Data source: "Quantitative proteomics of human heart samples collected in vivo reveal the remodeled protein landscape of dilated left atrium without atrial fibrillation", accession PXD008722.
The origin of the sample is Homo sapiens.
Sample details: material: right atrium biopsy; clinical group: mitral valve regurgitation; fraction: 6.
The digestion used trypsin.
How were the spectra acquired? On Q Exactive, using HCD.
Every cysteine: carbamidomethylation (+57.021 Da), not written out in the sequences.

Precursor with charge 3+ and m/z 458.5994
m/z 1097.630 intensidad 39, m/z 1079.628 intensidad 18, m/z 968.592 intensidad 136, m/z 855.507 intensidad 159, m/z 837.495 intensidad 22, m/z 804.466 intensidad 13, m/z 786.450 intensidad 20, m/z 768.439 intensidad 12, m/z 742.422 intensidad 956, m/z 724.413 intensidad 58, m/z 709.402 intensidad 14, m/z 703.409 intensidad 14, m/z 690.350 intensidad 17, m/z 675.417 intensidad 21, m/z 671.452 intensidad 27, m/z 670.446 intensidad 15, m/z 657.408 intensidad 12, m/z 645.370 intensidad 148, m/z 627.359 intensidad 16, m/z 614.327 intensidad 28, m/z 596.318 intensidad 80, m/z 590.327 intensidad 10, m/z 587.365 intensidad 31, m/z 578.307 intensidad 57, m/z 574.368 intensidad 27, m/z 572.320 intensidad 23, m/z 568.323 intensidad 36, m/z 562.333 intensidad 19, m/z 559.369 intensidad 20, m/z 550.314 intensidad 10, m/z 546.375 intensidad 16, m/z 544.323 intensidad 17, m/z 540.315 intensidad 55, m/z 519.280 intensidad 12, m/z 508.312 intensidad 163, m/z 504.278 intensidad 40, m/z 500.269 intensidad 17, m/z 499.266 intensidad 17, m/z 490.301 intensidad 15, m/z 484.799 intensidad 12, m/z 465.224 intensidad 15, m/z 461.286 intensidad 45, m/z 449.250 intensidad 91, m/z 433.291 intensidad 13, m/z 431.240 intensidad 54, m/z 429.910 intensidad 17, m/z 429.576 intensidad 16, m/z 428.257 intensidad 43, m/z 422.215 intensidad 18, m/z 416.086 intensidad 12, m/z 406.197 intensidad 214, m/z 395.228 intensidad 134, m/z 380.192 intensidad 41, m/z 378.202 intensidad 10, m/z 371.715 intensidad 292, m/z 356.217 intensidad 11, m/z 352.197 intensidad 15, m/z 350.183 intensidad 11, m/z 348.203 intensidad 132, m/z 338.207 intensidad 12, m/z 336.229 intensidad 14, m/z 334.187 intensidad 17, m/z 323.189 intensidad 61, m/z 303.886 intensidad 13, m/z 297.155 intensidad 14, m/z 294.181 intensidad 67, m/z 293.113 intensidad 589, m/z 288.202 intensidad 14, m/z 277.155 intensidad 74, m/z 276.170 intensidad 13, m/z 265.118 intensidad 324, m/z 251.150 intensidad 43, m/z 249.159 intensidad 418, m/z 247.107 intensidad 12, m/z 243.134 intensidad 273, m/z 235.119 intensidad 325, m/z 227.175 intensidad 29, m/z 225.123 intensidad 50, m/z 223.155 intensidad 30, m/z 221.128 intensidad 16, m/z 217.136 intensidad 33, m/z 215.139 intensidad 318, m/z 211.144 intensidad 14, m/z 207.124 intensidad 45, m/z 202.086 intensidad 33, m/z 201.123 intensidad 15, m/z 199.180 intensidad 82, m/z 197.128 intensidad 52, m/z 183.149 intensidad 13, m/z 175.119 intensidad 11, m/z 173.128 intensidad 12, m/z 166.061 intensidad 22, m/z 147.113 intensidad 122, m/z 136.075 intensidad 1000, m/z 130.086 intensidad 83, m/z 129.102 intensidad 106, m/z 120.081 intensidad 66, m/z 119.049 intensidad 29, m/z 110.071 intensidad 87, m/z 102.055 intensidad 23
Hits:
* IYELLPHITFK (99%)
Bond coverage: 9 of 10
Protein match: Eukaryotic translation initiation factor 4E type 3 (EIF4E3, Q8N5X7)
Measured neutral mass: 1372.776 Da
Residues whose order the peaks leave open: I1-Y2
Assignments: Imm-E (102.055), Imm-H (110.071), Imm-F (120.081), y1-H2O (129.102), y1-NH3 (130.086), Imm-Y (136.075), y1 (147.113), LP-CO internal (183.149), IT-H2O internal (197.128), LL-CO internal (199.180), PH-CO internal (207.124), LP internal (211.144), IT internal (215.139), HI-CO internal (223.155), EL-H2O internal (225.123), LL internal (227.175), PH internal (235.119), EL internal (243.134), a2 (249.159), HI internal (251.150), YE-CO internal (265.118), y2-H2O (276.170), b2 (277.155), YE internal (293.113), y2 (294.181), y5^2+ (323.189), HIT-H2O internal (334.187), ELL-H2O internal (338.207), LPH internal (348.203), HIT internal (352.197), ELL internal (356.217), y6^2+ (371.715), a3 (378.202), y3 (395.228), b3 (406.197), y7^2+ (428.257), PHIT internal (449.250), LLPH internal (461.286), y8^2+ (484.799), y4-H2O (490.301), HITF internal (499.266), y4 (508.312), b4 (519.280), y9-H2O^2+ (540.315), PHITF internal (596.318), y5-H2O (627.359), y5 (645.370), y6-H2O (724.413), y6 (742.422), y7-H2O (837.495), y7 (855.507), y8 (968.592), y9-H2O (1079.628), y9 (1097.630)